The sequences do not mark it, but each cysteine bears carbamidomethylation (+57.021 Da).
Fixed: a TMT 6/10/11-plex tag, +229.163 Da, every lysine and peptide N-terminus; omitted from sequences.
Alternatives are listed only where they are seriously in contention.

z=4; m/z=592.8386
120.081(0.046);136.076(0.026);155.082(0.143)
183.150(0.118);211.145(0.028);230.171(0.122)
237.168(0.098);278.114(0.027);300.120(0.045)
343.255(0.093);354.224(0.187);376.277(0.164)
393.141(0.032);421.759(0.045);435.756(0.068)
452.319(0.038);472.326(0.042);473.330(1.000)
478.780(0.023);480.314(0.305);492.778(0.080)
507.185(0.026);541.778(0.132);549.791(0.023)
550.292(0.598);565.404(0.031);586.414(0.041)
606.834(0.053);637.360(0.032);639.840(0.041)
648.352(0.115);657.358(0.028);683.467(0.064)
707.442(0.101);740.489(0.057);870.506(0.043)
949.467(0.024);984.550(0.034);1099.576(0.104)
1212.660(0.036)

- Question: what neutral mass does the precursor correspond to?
  The expression (m/z − 1.00728) × 4 evaluates to 2367.325 Da.

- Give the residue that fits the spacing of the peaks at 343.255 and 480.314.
  With a residue mass of 137.059, histidine (H) matches the gap of 137.059.

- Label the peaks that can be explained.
  376.277 [y1], 473.330 [y2], 237.168 [y2²⁺], 586.414 [y3], 683.467 [y4], 740.489 [y5], 343.255 [b1], 480.314 [b2], 707.442 [b4], 354.224 [b4²⁺], 870.506 [b5], 435.756 [b5²⁺], 984.550 [b6], 492.778 [b6²⁺], 1099.576 [b7], 550.292 [b7²⁺], 1212.660 [b8], 606.834 [b8²⁺], 657.358 [b9²⁺], 541.778 [b7-NH3²⁺], 648.352 [b9-H2O²⁺], 452.319 [a2], 565.404 [a3], 155.082 [internal-GP], 183.150 [internal-PL-CO], 211.145 [internal-PL], 278.114 [internal-NY], 393.141 [internal-YNN(deam)], 507.185 [internal-NYNN(deam)], 136.076 [imm Y], 230.171 [tag ion]

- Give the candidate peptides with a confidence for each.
  LHINYNN(deam)LTESVGPLPK (0.98)

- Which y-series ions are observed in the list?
  y1, y2, y3, y4 and y5.